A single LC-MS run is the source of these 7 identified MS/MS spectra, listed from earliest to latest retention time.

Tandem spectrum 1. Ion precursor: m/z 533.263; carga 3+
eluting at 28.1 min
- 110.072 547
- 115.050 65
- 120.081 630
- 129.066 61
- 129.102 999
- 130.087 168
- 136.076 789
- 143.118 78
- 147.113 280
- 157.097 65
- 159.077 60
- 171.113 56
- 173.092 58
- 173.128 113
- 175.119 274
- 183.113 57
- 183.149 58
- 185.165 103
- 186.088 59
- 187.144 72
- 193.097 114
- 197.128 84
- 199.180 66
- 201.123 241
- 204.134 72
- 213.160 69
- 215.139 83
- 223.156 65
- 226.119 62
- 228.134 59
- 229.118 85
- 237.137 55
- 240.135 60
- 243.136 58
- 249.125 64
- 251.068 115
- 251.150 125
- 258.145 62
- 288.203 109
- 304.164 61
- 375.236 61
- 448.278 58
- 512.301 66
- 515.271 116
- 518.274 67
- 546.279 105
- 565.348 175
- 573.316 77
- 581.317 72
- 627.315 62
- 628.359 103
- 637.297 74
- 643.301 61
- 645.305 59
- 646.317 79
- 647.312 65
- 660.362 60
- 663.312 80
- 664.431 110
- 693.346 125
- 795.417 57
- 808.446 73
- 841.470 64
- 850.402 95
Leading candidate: NRGFAFLEYESHK
Match confidence: fairly confident, 90%
Competing matches: n/a
Elemental formula: C73H104N20O21 | Explained intensity: 47% | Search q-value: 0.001
Annotation:
- 110.072: immonium H
- 120.081: immonium F
- 129.102: y1-H2O
- 130.087: y1-NH3
- 136.076: immonium Y
- 147.113: y1
- 229.118: b4-H2O²⁺
- 546.279: b5
- 645.305: y5-H2O
- 663.312: y5
- 693.346: b6

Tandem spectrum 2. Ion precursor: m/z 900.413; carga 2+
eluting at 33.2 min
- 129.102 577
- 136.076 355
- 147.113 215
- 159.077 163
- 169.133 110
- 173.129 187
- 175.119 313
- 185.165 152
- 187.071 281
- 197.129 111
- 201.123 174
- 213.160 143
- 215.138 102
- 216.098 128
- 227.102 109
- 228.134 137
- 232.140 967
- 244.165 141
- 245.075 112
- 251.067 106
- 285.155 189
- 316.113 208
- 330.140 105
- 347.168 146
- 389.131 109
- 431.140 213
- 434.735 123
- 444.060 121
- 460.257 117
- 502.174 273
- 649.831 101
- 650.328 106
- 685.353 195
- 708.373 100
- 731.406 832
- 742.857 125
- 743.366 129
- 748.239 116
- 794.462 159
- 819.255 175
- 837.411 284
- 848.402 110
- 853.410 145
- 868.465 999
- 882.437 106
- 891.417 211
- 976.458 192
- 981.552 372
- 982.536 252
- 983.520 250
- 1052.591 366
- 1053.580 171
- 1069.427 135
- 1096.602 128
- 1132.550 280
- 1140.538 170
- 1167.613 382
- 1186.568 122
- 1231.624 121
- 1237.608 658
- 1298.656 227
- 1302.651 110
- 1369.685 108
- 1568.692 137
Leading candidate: DAEDAMDALHGTIIDGR
Match confidence: confident, 99%
Competing matches: n/a
Elemental formula: C73H118N22O29S | Explained intensity: 54% | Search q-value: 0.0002
Annotation:
- 159.077: a2
- 175.119: y1
- 187.071: b2
- 197.129: internal TI-H2O
- 215.138: internal TI
- 232.140: y2
- 245.075: internal ED
- 316.113: b3
- 330.140: y3-NH3
- 347.168: y3
- 431.140: b4
- 434.735: y8²⁺
- 460.257: y4
- 502.174: b5
- 649.831: y12²⁺
- 650.328: y12²⁺+i
- 685.353: y13²⁺
- 731.406: y7
- 742.857: y14²⁺
- 748.239: b7
- 868.465: y8
- 891.417: p-H2O²⁺
- 981.552: y9
- 1052.591: y10
- 1069.427: b10
- 1167.613: y11
- 1298.656: y12
- 1369.685: y13
- 1568.692: b15

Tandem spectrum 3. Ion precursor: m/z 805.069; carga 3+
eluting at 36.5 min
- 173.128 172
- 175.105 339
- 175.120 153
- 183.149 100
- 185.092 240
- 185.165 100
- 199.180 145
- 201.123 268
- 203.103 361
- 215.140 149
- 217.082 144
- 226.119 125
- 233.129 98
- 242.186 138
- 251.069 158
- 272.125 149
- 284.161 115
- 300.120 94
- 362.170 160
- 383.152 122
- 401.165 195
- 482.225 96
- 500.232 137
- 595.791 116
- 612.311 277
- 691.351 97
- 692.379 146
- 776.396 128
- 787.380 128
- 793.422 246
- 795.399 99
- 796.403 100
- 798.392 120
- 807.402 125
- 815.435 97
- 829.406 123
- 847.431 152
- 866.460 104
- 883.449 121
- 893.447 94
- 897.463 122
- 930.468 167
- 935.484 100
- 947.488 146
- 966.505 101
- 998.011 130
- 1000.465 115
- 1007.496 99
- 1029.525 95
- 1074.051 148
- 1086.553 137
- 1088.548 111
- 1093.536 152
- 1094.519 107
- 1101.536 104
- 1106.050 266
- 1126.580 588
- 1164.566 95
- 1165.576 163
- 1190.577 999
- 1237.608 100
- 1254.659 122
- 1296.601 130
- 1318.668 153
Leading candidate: TTSETTVFDLKPYTSYTM[Oxidation]AIK
Match confidence: fairly confident, 90%
Competing matches: n/a
Elemental formula: C108H169N23O37S | Explained intensity: 49% | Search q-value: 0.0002
Annotation:
- 175.105: a2
- 185.092: b2-H2O
- 203.103: b2
- 242.186: y2-H2O
- 272.125: b3-H2O
- 362.170: internal VFD
- 401.165: b4-H2O
- 595.791: y10²⁺
- 612.311: b11²⁺
- 815.435: y14-CH4SO²⁺
- 829.406: y7
- 847.431: y14²⁺
- 866.460: y8-CH4SO
- 930.468: y8
- 947.488: y16²⁺
- 998.011: y17²⁺
- 1029.525: y9-CH4SO
- 1074.051: y19-CH4SO²⁺
- 1106.050: y19²⁺
- 1126.580: y10-CH4SO
- 1190.577: y10
- 1318.668: y11

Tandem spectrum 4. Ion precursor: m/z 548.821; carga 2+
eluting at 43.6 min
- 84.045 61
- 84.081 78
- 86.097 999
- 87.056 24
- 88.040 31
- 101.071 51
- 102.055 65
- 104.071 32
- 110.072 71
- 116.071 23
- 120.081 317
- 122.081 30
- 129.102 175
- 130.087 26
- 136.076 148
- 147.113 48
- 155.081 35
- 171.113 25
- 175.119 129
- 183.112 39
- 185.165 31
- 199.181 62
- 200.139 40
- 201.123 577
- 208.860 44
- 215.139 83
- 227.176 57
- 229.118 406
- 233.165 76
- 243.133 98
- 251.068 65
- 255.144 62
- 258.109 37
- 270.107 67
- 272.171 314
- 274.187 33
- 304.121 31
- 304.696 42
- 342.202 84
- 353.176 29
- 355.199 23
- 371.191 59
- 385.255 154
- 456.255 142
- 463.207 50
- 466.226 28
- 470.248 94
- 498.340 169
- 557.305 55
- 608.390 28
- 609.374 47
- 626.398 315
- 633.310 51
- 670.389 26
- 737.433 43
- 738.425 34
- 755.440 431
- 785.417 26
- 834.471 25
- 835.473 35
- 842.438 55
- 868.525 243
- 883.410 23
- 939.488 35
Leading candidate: DLLEQILPR
Match confidence: confident, 99%
Competing matches: n/a
Elemental formula: C49H85N13O15 | Explained intensity: 67% | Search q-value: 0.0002
Annotation:
- 84.045: immonium E-H2O
- 86.097: immonium L/I
- 88.040: a1
- 101.071: immonium Q
- 102.055: immonium E
- 175.119: y1
- 199.181: internal LL-CO
- 201.123: a2
- 215.139: internal LE-CO
- 227.176: internal LL
- 229.118: b2
- 243.133: internal LE
- 255.144: y2-NH3
- 258.109: internal EQ
- 272.171: y2
- 342.202: b3
- 371.191: internal LEQ
- 385.255: y3
- 498.340: y4
- 609.374: y5-NH3
- 626.398: y5
- 737.433: y6-H2O
- 755.440: y6
- 868.525: y7

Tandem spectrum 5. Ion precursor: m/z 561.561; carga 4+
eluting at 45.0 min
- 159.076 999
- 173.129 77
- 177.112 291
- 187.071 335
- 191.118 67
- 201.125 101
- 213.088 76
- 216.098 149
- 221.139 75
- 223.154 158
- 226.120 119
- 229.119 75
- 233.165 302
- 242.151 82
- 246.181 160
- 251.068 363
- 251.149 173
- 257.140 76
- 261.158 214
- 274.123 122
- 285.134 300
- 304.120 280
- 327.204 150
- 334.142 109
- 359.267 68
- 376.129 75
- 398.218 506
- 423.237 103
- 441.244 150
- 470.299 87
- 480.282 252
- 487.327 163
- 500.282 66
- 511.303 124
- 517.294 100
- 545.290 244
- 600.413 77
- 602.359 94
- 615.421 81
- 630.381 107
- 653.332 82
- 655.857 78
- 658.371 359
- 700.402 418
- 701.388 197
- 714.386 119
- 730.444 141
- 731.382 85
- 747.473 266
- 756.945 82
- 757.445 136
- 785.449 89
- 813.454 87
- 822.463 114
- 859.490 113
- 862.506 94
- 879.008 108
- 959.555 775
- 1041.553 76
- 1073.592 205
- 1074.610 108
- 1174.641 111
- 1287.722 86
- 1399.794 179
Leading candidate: DAFLFHIPTKNPDFLQIVK
Match confidence: confident, 99%
Competing matches: n/a
Elemental formula: C108H163N25O27 | Explained intensity: 65% | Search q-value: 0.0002
Annotation:
- 159.076: a2
- 187.071: b2
- 213.088: internal PD
- 223.154: internal HI-CO
- 233.165: internal FL-CO
- 242.151: internal LQ
- 246.181: y2
- 251.149: internal HI
- 257.140: internal FH-CO
- 261.158: internal FL
- 285.134: internal FH
- 327.204: internal PTK
- 334.142: b3
- 359.267: y3
- 398.218: internal LFH
- 423.237: y7-NH3²⁺
- 441.244: internal PTKN
- 470.299: y4-NH3
- 480.282: y8²⁺
- 487.327: y4
- 511.303: internal LFHI
- 545.290: internal FLFH
- 600.413: y5
- 700.402: y12²⁺
- 714.386: internal PDFLQI
- 730.444: y6-NH3
- 747.473: y6
- 756.945: y13²⁺
- 757.445: y13²⁺+i
- 862.506: y7
- 959.555: y8
- 1073.592: y9
- 1399.794: y12

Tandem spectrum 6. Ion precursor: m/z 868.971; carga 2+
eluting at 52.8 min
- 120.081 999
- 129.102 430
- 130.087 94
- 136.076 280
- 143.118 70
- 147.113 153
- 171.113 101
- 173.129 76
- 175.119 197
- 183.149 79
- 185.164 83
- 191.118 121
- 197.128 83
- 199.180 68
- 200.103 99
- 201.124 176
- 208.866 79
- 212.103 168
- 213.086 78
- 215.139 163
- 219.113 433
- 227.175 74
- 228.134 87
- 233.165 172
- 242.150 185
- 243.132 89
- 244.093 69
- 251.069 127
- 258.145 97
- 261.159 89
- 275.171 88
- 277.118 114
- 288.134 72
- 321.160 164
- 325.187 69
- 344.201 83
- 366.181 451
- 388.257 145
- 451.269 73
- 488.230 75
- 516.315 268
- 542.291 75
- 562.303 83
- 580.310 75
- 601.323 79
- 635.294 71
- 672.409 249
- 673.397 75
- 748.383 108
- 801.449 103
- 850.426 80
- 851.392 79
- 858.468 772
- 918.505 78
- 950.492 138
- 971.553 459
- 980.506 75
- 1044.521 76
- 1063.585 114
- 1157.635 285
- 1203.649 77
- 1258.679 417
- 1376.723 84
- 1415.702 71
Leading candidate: FAFITWIGEGVGALQK
Match confidence: confident, 99%
Competing matches: n/a
Elemental formula: C84H125N19O21 | Explained intensity: 67% | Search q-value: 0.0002
Annotation:
- 120.081: immonium F
- 129.102: y1-H2O
- 130.087: y1-NH3
- 143.118: internal IG-CO
- 147.113: y1
- 171.113: internal IG
- 191.118: a2
- 197.128: internal IT-H2O
- 215.139: internal IT
- 219.113: b2
- 228.134: internal VGA
- 233.165: internal FI-CO
- 242.150: internal LQ
- 244.093: internal GEG
- 258.145: y2-NH3
- 261.159: internal FI
- 275.171: y2
- 288.134: internal TW
- 366.181: b3
- 388.257: y3
- 516.315: y5
- 562.303: b5-H2O
- 580.310: b5
- 672.409: y7
- 748.383: b6-H2O
- 801.449: y8
- 858.468: y9
- 971.553: y10
- 1157.635: y11
- 1258.679: y12

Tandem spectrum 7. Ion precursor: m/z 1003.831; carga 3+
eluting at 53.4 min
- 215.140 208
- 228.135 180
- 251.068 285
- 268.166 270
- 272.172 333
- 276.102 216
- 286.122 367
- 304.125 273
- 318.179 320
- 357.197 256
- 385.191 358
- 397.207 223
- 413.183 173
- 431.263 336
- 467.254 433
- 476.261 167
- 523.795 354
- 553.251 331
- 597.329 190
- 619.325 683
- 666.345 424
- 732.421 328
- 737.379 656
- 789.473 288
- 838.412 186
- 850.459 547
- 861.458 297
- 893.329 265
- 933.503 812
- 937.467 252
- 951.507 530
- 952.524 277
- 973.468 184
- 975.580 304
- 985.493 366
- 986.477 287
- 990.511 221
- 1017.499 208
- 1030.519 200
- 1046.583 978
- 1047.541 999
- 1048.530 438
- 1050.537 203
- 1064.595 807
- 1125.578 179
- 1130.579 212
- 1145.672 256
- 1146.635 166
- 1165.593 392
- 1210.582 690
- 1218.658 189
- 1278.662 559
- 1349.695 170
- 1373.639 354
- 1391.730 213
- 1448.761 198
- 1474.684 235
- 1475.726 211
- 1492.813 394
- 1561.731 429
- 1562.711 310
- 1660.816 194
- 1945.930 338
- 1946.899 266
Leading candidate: HAMNVLALTLPGMVSTYYGEEIGMLNGK
Match confidence: confident, 99%
Competing matches: n/a
Elemental formula: C133H213N33O40S3 | Explained intensity: 60% | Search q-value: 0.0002
Annotation:
- 215.140: internal LT
- 228.135: internal LN
- 268.166: internal LPG
- 286.122: internal PGM
- 318.179: y3
- 385.191: internal PGMV
- 431.263: y4
- 467.254: b9-H2O²⁺
- 476.261: b9²⁺
- 523.795: b10-H2O²⁺
- 553.251: b5
- 619.325: y6
- 666.345: b6
- 732.421: y7
- 737.379: b7
- 850.459: b8
- 861.458: y8
- 933.503: b9-H2O
- 951.507: b9
- 973.468: y18²⁺
- 990.511: y9
- 1046.583: b10-H2O
- 1064.595: b10
- 1210.582: y11
- 1218.658: b12
- 1278.662: y24²⁺
- 1349.695: b13
- 1373.639: y12
- 1448.761: b14
- 1474.684: y13
- 1561.731: y14
- 1660.816: y15
- 1945.930: y18

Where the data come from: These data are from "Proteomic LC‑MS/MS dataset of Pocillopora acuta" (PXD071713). The sample derives from Pocillopora acuta. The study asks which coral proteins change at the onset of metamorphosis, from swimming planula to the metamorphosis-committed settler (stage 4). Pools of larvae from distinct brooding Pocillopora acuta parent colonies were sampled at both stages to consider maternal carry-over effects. Pools of 10 larvae extracted with TFA and neutralised with Tris, reduced (TCEP), alkylated (chloroacetamide), trypsin-digested and C18-desalted. NanoLC on CSH C18 with a 45 min gradient, Q Exactive HF, positive ESI, Top20 DDA. Sample conditions: material: whole larvae (pool of 10); time: planula larva. Peptides were produced with trypsin as the protease. Instrument: Q Exactive HF; fragmentation: HCD.